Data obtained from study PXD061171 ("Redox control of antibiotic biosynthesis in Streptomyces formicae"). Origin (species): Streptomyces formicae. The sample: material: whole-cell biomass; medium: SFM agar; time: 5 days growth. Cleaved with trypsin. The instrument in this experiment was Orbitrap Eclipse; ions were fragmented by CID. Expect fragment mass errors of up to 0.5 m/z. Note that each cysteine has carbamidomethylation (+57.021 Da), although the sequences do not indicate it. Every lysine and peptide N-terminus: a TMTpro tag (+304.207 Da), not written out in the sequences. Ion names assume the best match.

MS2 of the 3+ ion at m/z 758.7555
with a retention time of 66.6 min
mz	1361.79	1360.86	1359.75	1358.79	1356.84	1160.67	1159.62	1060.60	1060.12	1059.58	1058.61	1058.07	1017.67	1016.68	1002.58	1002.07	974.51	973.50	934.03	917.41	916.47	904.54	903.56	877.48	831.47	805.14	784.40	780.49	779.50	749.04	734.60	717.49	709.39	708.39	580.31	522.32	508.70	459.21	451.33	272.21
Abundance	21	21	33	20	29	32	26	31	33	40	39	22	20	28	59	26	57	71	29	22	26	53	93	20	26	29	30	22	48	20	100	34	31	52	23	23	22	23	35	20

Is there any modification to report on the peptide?
Nope.

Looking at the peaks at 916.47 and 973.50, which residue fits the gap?
Measured gap 57.03 versus residue mass 57.02: a match to glycine (G).

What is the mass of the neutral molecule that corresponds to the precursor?
2273.245 Da, the result of (m/z minus 1.00728) times 3.

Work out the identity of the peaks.
272.21: y2 +PR, 522.32: y4 +LH, 708.39: y6 +GE, 916.47: y8 +HA, 973.50: y9 +G, 1159.62: y11 +SV, 580.31: y11^2+, 717.49: b4, 903.56: b6 +GE, 1016.68: b7 +I, 1358.79: b11, 784.40: b13^2+ +HA, 1002.07: b17^2+, 779.50: y7 or y15^2+, 877.48: b15^2+ or y17-H2O^2+, 709.39: y6 isotope, 904.54: b6 isotope, 1017.67: b7 isotope

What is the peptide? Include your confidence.
VVVDGEIVSVGHAGELHPR
Confidence in the match: 99%

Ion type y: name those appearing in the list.
y2, y4, y6, y8, y9 and y11.